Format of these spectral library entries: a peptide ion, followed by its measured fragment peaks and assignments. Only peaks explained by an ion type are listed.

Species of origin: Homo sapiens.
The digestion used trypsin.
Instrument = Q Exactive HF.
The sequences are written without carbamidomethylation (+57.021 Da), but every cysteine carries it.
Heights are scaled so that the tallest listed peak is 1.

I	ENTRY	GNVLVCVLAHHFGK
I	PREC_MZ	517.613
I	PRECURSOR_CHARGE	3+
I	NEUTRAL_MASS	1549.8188
mass	I(rel)	assignment
110.072	0.07	H immonium
120.081	0.29	F immonium
129.102	0.14	y1-H2O
130.086	0.05	y1-NH3
133.043	0.11	C(cam) immonium
144.077	0.05	a2
147.112	0.06	y1
155.045	0.29	b2-NH3
172.072	1.00	b2
185.165	0.36	internal VL-CO
186.124	0.10	y2-H2O
204.135	0.12	y2
213.160	0.20	internal VL
232.111	0.26	internal VC-CO
243.146	0.10	a3
254.113	0.06	b3-NH3
260.106	0.35	internal VC
271.140	0.31	b3
275.125	0.07	internal HH
285.135	0.05	internal HF
351.204	0.15	y3
359.175	0.11	internal VCV
367.197	0.06	b4-NH3
373.190	0.17	internal LVC
488.261	0.21	y4
534.774	0.11	y9^2
584.308	0.11	y10^2
625.320	0.17	y5
640.847	0.06	y11^2
696.357	0.26	y6
809.439	0.33	y7
908.508	0.23	y8
1068.541	0.19	y9
1167.610	0.04	y10
//
ID confidence: 99%